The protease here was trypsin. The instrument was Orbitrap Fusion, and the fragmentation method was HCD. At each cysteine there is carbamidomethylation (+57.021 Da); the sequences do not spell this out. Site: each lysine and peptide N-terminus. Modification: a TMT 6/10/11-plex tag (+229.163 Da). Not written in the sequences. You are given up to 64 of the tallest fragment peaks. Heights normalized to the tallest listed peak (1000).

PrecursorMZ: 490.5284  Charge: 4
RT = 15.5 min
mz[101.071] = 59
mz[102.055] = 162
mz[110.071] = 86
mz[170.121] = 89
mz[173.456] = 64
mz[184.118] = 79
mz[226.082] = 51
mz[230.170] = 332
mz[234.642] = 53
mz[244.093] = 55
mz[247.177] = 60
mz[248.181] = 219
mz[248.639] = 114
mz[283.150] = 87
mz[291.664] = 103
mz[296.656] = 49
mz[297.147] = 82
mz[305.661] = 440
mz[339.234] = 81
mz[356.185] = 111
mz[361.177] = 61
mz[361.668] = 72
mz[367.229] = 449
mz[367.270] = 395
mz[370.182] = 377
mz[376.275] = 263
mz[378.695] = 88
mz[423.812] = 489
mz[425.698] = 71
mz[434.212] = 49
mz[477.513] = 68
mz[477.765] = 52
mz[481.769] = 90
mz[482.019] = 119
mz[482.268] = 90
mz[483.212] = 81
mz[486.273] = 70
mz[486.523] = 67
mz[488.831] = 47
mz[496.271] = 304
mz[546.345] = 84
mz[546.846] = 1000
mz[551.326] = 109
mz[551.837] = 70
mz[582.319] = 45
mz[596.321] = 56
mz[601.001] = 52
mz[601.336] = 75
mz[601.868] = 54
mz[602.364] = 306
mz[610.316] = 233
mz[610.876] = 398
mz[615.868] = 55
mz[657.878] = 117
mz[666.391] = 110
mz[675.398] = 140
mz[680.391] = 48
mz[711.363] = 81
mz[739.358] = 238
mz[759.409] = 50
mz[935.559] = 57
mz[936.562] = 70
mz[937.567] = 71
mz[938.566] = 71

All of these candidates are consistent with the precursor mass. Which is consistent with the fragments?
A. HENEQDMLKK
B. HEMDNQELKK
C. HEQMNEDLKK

A
Matched b and y ions stand at 15 for A, 7 for B and 7 for C.

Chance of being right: 0.99
Peak identities:
| m/z | ion |
|---|---|
| 376.28 | y1 |
| 367.27 | y2++ |
| 423.81 | y3++ |
| 546.85 | y5++ |
| 610.88 | y6++ |
| 675.40 | y7++ |
| 367.23 | b1 |
| 184.12 | b1++ |
| 496.27 | b2 |
| 248.64 | b2++ |
| 610.32 | b3 |
| 305.66 | b3++ |
| 739.36 | b4 |
| 370.18 | b4++ |
| 434.21 | b5++ |
| 601.87 | y6-H2O++ |
| 602.36 | y6-NH3++ |
| 666.39 | y7-H2O++ |
| 296.66 | b3-H2O++ |
| 297.15 | b3-NH3++ |
| 361.18 | b4-H2O++ |
| 361.67 | b4-NH3++ |
| 425.70 | b5-NH3++ |
| 483.21 | b6-NH3++ |
| 339.23 | a1 |
| 582.32 | a3 |
| 711.36 | a4 |
| 486.27 | p-NH3++++ |
| 226.08 | int(EN-H2O) |
| 244.09 | int(EN) |
| 101.07 | Q immonium |
| 102.06 | E immonium |
| 110.07 | H immonium |
| 230.17 | intact tag |
| 486.52 | p-NH3++++ isotope |